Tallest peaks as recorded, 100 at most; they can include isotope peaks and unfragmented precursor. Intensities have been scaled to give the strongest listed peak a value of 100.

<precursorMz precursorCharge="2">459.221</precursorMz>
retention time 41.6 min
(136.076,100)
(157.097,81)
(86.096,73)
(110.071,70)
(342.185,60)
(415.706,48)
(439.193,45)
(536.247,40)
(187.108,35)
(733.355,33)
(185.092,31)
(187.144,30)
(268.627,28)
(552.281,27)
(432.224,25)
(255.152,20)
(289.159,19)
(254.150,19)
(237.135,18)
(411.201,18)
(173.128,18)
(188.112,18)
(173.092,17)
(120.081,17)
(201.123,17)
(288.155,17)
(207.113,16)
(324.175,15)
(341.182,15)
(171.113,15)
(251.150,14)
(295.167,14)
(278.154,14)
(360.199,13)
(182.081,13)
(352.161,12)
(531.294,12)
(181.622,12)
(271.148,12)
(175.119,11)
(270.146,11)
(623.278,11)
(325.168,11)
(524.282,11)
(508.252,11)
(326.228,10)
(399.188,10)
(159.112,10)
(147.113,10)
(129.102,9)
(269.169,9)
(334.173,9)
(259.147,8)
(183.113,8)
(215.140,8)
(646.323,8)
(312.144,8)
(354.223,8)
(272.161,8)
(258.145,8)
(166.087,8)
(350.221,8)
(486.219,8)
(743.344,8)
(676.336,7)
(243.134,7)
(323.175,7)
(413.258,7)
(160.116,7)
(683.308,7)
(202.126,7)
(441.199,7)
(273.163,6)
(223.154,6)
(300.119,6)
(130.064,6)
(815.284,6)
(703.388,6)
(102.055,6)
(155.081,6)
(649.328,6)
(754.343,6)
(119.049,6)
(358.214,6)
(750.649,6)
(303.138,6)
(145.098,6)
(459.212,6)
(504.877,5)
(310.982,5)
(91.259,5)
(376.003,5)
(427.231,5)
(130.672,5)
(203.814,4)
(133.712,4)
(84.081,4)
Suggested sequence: SPSDVHLY (very strong, 99%)
PTMs: none; Monoisotopic mass: 916.4290 Da; Backbone bonds with an ion: 7 of 7; Precursor neutral mass: 916.427 Da; Peptide ends: one end was not made by the enzyme
Explained peaks:
182.081	y1
295.167	y2
432.224	y3
531.294	y4
646.323	y5
733.355	y6
415.706	y7++
185.092	b2
486.219	b5
623.278	b6
312.144	b6++
303.138	b6-H2O++
157.097	a2
300.119	PSD internal
350.221	VHL internal
352.161	DVH internal
399.188	PSDV internal
439.193	SDVH internal
536.247	PSDVH internal
649.328	PSDVHL internal
86.096	imm. L/I
110.071	imm. H
136.076	imm. Y

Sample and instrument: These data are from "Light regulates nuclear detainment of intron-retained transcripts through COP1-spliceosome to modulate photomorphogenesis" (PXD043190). Sample: Arabidopsis thaliana. The digesting enzyme was trypsin. Which instrument and fragmentation? Orbitrap Fusion and HCD.